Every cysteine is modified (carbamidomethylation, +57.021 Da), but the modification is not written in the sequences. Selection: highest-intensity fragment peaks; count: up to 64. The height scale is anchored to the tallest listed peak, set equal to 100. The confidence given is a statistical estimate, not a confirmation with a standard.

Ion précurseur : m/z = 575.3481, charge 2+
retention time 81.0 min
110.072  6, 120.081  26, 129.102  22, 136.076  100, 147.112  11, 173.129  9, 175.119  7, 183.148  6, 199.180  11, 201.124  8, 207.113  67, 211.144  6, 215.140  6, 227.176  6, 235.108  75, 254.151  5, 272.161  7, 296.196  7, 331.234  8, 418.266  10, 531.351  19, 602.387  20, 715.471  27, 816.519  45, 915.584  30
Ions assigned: y1-H2O at 129.102, immonium Y at 136.076, y1 at 147.112, internal VT-CO at 173.129, internal VT at 201.124, a2 at 207.113, internal TL at 215.140, b2 at 235.108, internal AVT-H2O at 254.151, internal AVT at 272.161, y3 at 331.234, y4 at 418.266, y5 at 531.351, y6 at 602.387, y7 at 715.471, y8 at 816.519, y9 at 915.584
First choice: YAVTLALSALK [very high, 99%]
Elemental formula: C54H92N12O15
Calculated monoisotopic mass: 1148.6805 Da
Share of listed intensity explained: 86%
Source protein: Carboxypeptidase (A0A3Q7JNZ7)
Position in protein: 171-181
Organism: Solanum lycopersicum
Neutral mass: 1148.682 Da

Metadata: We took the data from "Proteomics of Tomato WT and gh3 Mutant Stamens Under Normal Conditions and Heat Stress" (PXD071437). The sample is from Solanum lycopersicum. Conditions of this sample: strain: Micro-Tom; material: stamens from 10 mm floral buds. Proteolysis: trypsin. The instrument used was Q Exactive.